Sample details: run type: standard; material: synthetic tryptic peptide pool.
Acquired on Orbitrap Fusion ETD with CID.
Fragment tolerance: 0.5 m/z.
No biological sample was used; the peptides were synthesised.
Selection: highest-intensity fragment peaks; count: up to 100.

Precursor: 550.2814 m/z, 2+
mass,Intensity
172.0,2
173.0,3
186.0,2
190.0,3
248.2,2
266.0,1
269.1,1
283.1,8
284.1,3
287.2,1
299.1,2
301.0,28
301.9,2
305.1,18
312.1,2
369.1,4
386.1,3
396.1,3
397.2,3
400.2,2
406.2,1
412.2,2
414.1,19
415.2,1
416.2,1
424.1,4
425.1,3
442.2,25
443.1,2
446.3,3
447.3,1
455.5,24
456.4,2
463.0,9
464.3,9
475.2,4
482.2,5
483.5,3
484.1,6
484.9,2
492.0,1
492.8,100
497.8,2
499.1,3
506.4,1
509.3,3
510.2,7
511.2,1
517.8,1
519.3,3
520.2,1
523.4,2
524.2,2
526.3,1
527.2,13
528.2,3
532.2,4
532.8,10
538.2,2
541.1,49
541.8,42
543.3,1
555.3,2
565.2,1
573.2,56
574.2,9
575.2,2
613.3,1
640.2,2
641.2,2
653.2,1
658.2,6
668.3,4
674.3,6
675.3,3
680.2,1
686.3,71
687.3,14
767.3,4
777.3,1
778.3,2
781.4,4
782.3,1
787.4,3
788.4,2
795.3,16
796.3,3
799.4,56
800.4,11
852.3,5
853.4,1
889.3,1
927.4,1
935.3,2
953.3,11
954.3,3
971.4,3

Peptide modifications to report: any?
No reportable modification.

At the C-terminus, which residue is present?
Lysine (K)

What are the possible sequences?
DGQLLMHGTK
How sure: 99%

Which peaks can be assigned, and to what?
173.0 (b2), 248.2 (y2), 283.1 (b3-H2O), 301.0 (b3), 305.1 (y3), 386.1 (a4), 396.1 (b4-H2O), 400.2 (y7 2+), 414.1 (b4), 415.2 (b4 iso1), 424.1 (y4-H2O), 442.2 (y4), 443.1 (y4 iso1), 464.3 (y8 2+), 492.8 (y9 2+), 509.3 (b5-H2O), 510.2 (b5-NH3), 511.2 (b5-NH3 iso1), 527.2 (b5), 528.2 (b5 iso1), 541.1 (prec-H2O 2+), 555.3 (y5-H2O), 573.2 (y5), 574.2 (y5 iso1), 641.2 (b6-NH3), 658.2 (b6), 668.3 (y6-H2O), 686.3 (y6), 687.3 (y6 iso1), 767.3 (a7), 781.4 (y7-H2O), 795.3 (b7), 796.3 (b7 iso1), 799.4 (y7), 800.4 (y7 iso1), 852.3 (b8), 853.4 (b8 iso1), 953.3 (b9), 954.3 (b9 iso1)

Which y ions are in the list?
y2, y3, y4, y5, y6, y7, y8 and y9.

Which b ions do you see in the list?
b2, b3, b4, b5, b6, b7, b8 and b9.